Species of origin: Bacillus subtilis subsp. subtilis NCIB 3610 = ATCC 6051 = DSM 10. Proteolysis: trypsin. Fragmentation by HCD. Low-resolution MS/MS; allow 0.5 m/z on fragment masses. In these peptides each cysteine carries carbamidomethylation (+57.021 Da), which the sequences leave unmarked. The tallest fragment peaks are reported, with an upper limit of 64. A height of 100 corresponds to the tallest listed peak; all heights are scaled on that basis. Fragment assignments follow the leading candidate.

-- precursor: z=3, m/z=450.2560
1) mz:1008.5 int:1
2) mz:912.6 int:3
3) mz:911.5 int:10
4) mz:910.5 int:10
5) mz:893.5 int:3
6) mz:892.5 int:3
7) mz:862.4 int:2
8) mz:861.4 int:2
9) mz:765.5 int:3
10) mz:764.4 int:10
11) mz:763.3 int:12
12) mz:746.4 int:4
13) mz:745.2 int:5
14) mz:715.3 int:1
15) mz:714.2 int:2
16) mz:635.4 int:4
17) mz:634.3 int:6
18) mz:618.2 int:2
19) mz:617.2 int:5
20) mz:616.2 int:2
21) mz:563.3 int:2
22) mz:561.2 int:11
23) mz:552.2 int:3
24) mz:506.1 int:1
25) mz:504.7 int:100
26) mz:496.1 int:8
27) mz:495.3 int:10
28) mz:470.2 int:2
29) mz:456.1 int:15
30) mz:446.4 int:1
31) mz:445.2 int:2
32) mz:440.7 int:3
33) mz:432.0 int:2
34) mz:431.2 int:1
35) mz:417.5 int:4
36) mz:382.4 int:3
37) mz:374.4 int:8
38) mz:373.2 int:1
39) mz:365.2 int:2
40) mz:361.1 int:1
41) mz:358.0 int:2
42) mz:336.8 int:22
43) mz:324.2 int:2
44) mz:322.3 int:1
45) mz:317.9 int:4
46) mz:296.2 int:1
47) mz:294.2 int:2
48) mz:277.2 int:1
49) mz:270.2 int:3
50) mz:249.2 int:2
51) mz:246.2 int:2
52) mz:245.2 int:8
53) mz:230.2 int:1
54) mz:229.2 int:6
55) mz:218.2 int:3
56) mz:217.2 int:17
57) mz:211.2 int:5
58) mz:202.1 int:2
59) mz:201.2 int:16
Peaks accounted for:
- y5, 634.3
- y5++, 317.9
- y6 +E, 763.3
- y6++, 382.4
- y7 +F, 910.5
- y7++, 456.1
- y8++ +P, 504.7
- y8+++, 336.8
- y9++ +L, 561.2
- y9+++, 374.4
- b2 +EV, 229.2
- y7-H2O, 892.5
- y8-H2O++, 495.3
- b3-H2O, 324.2
- a2, 201.2
Top candidate: EVLPFEAK(+70.04)AFK (confidence 80%); alternatively something unlisted (confidence 20%)
Observed mass: 1347.746 Da